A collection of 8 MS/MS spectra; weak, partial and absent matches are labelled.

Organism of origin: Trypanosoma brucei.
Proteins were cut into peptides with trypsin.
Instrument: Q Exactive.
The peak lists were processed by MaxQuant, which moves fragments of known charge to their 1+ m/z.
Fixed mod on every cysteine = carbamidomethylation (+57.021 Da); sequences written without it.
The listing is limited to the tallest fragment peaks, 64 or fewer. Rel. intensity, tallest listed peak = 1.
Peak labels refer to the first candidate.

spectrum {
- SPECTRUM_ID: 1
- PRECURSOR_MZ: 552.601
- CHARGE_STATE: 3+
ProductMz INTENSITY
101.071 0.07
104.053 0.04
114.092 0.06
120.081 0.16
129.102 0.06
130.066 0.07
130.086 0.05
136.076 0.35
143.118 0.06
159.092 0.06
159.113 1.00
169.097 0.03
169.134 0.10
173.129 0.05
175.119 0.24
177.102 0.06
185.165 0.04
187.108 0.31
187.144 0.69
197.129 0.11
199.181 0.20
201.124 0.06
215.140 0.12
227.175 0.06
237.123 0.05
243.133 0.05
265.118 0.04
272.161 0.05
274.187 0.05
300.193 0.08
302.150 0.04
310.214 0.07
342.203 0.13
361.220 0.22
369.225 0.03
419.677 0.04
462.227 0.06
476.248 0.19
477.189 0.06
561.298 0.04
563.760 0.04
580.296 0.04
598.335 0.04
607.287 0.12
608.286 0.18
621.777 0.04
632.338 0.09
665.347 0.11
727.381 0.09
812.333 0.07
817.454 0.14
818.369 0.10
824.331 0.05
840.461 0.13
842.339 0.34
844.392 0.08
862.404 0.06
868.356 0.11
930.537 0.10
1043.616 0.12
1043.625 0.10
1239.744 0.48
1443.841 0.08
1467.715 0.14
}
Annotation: none
Putative IDs: unknown

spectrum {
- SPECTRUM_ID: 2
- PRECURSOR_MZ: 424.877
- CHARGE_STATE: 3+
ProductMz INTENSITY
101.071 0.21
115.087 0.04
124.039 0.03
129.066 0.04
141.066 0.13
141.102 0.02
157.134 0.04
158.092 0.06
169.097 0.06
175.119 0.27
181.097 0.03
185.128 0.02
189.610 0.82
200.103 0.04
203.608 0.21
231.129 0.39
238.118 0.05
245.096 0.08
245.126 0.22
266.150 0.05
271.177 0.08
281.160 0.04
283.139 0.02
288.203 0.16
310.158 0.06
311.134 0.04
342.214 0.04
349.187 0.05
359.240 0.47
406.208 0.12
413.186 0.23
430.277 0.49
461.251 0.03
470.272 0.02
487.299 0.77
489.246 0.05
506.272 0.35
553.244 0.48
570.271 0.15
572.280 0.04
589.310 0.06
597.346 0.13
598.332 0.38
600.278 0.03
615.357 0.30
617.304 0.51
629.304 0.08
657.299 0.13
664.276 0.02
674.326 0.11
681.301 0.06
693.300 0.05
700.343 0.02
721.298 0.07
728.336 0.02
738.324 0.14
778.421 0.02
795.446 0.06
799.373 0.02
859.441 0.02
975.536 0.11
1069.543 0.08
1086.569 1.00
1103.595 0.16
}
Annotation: none
Putative IDs: no peptide assigned

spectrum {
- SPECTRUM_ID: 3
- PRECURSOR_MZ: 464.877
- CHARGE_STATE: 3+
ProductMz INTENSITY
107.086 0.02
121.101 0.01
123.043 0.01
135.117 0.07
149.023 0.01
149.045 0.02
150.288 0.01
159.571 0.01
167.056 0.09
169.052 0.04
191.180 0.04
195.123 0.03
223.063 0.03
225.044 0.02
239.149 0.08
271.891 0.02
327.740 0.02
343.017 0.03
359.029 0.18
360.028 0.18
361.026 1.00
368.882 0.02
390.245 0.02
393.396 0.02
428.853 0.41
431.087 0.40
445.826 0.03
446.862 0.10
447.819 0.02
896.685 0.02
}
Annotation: none
Putative IDs: none found

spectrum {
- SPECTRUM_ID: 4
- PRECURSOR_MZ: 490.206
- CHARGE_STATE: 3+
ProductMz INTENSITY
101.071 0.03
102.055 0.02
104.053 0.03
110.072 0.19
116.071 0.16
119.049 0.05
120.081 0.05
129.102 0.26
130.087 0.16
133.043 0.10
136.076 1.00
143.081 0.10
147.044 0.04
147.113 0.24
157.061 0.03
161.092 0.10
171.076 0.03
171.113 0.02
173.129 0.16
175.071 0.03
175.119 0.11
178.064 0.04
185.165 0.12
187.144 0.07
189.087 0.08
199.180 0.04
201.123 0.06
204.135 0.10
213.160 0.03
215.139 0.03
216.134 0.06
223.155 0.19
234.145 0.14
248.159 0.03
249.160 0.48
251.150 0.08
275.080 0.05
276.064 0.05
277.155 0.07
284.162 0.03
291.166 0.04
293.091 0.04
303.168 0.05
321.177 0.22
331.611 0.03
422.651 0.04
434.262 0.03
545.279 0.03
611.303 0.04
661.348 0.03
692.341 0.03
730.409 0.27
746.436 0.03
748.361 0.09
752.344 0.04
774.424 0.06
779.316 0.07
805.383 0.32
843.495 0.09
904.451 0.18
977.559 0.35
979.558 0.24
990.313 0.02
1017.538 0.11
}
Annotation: none
Putative IDs: unassigned

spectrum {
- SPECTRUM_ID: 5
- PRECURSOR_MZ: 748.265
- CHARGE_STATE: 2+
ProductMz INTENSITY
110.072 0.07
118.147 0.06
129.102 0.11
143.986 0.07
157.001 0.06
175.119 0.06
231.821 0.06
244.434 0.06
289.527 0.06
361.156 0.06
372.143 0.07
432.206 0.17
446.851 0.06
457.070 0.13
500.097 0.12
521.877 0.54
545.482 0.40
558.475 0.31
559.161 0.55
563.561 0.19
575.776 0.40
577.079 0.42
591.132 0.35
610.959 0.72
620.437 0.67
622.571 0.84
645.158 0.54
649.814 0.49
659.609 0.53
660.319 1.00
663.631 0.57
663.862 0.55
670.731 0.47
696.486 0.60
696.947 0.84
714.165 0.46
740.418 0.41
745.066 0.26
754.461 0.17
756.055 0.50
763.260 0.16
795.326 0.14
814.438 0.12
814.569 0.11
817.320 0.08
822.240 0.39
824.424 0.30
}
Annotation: none
Putative IDs: unknown

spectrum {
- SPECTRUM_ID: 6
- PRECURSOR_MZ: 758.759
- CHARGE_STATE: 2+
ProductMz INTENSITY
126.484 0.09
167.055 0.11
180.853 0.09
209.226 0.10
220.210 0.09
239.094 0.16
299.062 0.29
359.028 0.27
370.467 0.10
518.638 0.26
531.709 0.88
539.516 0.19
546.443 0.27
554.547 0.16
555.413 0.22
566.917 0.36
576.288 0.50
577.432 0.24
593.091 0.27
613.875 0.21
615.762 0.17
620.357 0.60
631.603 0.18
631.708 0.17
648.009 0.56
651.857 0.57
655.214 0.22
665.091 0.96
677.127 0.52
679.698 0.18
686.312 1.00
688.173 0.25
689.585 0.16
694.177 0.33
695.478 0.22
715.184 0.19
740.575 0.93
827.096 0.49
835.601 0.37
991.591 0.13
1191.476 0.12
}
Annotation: none
Putative IDs: unknown

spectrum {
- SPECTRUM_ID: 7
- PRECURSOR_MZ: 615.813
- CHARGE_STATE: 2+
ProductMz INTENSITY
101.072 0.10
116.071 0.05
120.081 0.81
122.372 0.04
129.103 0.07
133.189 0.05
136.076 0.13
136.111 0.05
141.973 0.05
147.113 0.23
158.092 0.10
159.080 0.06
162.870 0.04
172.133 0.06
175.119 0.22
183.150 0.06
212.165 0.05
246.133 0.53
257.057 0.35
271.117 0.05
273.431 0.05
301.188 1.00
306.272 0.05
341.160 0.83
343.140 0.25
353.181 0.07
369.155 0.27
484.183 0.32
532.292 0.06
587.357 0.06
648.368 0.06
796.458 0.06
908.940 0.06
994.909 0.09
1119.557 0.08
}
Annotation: none
Putative IDs: none found

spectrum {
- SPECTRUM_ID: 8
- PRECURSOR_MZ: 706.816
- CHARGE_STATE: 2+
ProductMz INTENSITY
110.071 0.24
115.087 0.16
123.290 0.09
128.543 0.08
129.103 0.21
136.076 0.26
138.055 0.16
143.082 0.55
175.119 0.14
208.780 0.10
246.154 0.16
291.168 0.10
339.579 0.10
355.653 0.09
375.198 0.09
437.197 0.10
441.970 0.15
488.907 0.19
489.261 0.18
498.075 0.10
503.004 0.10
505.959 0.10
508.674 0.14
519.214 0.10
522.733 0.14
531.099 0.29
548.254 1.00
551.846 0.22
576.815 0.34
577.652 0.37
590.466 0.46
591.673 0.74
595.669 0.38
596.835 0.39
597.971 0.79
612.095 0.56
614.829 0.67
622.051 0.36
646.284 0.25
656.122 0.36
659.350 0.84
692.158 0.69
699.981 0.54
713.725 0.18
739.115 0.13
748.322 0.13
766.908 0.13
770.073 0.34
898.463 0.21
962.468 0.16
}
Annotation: none
Putative IDs: unidentified